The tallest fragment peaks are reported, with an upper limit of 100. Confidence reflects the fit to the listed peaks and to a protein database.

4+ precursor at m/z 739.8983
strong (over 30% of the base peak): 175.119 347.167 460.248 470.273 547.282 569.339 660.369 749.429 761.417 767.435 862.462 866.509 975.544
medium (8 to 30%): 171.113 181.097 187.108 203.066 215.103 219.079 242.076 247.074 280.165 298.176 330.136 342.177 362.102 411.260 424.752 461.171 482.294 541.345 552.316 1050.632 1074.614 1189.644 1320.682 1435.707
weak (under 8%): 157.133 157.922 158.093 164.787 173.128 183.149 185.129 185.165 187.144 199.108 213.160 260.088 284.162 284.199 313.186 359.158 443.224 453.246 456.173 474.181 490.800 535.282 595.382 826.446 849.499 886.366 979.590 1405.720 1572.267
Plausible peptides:
1. KQNVVPTVLALGSDVDMDVLTTLSLGDR | 99%
Molecular formula: C127H218N34O44S | Precursor mass error: +1.8 ppm | Intensity explained: 94% | Bond coverage: 18 of 27 | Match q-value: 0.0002 | Species: Homo sapiens | Observed mass: 2955.564 Da
Identified fragments: int. LA-CO = 157.133 | y1-NH3 = 158.093 | int. LG = 171.113 | y1 = 175.119 | int. PT-H2O = 181.097 | int. LA = 185.129 | int. VL-CO = 185.165 | int. DV-CO = 187.108 | int. PT = 199.108 | int. SD = 203.066 | int. VL = 213.160 | int. DV = 215.103 | int. DM-CO = 219.079 | int. GSD-H2O = 242.076 | int. DM = 247.074 | int. GSD = 260.088 | int. VPT-H2O = 280.165 | int. VLA = 284.199 | int. VPT = 298.176 | int. NVV = 313.186 | y3-NH3 = 330.136 | int. QNV = 342.177 | y3 = 347.167 | int. GSDV = 359.158 | int. DMD = 362.102 | int. PTVL = 411.260 | b8-H2O++ = 424.752 | y4-NH3 = 443.224 | b4-NH3 = 453.246 | y4 = 460.248 | int. DVDM = 461.171 | b4 = 470.273 | int. PTVLA = 482.294 | a5 = 541.345 | y5 = 547.282 | b5-NH3 = 552.316 | b5 = 569.339 | int. PTVLAL = 595.382 | y6 = 660.369 | b7-H2O = 749.429 | y7 = 761.417 | b7 = 767.435 | y8 = 862.462 | b8 = 866.509 | y9 = 975.544 | b9 = 979.590 | b10 = 1050.632 | y10 = 1074.614 | y11 = 1189.644 | y12 = 1320.682 | y27-H2O++ = 1405.720 | y13 = 1435.707

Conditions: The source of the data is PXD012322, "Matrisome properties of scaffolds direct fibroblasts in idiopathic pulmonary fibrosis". Species sampled: Homo sapiens. Sample details: clinical group: healthy. Protease: trypsin. Acquired on Q Exactive with HCD.